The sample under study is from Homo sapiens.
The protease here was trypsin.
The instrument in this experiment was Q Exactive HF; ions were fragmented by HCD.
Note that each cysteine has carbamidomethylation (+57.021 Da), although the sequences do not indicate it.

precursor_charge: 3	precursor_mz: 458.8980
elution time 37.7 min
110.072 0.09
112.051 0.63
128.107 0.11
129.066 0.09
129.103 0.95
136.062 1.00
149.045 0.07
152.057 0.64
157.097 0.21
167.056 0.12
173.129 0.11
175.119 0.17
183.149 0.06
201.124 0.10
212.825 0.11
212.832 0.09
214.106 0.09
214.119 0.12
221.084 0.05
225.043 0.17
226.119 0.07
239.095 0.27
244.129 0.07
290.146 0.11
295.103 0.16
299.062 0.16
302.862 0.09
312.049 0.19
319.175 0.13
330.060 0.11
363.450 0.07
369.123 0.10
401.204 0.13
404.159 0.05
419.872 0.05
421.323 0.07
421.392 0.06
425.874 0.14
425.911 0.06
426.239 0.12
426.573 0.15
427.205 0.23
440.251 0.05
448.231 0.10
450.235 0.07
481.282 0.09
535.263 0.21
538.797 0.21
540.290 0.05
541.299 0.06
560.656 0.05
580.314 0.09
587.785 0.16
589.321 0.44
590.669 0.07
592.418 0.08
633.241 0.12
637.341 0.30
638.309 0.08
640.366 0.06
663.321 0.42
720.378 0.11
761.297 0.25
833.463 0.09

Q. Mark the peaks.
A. 110.072 [imm H] | 173.129 [a2] | 175.119 [y1] | 201.124 [b2] | 214.106 [y3(2+)] | 290.146 [y2] | 319.175 [y5(2+)] | 425.874 [y10(3+)] | 426.239 [prec-H3PO4(3+)] | 426.573 [prec-H3PO4(3+)+i] | 427.205 [y3] | 481.282 [y8-H3PO4(2+)] | 538.797 [y9-H3PO4(2+)] | 540.290 [y4] | 587.785 [y9(2+)] | 589.321 [y10-H3PO4(2+)] | 637.341 [y5] | 638.309 [y10(2+)] | 640.366 [b6-H3PO4] | 720.378 [y6-H3PO4] | 833.463 [y7-H3PO4]

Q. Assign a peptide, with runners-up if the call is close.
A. VTDKLT(ph)PIHDR
Match confidence: high